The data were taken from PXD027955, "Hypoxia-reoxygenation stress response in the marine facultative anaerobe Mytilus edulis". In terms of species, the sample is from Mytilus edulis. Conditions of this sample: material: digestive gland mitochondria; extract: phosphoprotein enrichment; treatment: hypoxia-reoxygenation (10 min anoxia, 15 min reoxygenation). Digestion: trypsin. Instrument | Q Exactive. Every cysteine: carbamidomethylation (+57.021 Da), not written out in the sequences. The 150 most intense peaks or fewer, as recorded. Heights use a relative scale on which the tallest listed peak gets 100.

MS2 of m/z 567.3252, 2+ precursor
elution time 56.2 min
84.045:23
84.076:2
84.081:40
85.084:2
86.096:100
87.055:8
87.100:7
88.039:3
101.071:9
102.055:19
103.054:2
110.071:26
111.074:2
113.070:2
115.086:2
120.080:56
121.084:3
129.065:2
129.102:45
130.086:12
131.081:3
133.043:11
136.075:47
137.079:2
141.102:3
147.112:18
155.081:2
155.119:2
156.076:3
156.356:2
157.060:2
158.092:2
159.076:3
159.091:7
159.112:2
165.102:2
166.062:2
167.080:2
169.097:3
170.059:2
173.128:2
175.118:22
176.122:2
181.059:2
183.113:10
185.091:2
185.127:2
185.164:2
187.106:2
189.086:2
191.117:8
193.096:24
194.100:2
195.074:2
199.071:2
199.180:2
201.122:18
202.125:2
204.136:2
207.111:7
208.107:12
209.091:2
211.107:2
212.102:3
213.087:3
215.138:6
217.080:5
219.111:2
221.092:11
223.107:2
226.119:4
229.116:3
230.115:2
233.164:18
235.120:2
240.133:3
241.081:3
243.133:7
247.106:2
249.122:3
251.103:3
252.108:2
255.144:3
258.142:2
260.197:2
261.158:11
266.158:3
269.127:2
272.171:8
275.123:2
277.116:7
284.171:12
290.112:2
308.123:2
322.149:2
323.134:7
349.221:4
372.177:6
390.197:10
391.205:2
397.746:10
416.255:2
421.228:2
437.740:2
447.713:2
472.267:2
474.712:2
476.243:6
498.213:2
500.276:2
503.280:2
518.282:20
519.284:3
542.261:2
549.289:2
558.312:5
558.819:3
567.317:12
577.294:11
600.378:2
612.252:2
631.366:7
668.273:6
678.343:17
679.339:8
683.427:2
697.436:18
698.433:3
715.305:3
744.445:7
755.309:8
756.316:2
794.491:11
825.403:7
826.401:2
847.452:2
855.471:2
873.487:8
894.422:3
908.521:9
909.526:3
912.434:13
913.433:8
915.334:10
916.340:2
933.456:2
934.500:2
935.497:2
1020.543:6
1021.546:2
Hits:
#1 IFEILPHHK (almost certain)
Calculated mass: 1132.6393 Da
Share of listed intensity explained: 45%
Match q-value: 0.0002
Observed mass: 1132.636 Da
Order not fixed by the main ion series: none
Fragment assignments: y(1)+ +K = 147.112; y(2)+ +H = 284.171; y(3)+ +H = 421.228; y(4)+ +P = 518.282; y(5)+ +L = 631.366; y(6)+ +I = 744.445; y(7)+ +E = 873.487; y(8)+ +F = 1020.543; b(2)+ +IF = 261.158; b(3)+ +E = 390.197; b(4)+ +I = 503.280; y(1)-H2O+ = 129.102; y(1)-NH3+ = 130.086; y(2)-H2O+ = 266.158; y(7)-H2O+ = 855.471; a(2)+ = 233.164; precursor-H2O++ = 558.312; internal PHH = 372.177; imm. E-H2O = 84.045; imm. K-NH3 = 84.081; imm. L/I = 86.096; imm. E = 102.055; imm. H = 110.071; imm. F = 120.080; imm. K-NH3 M+1 = 85.084; imm. L/I M+1 = 87.100; imm. H M+1 = 111.074; imm. F M+1 = 121.084; y(4)+ M+1 = 519.284; precursor-H2O++ M+1 = 558.819; y(8)+ M+1 = 1021.546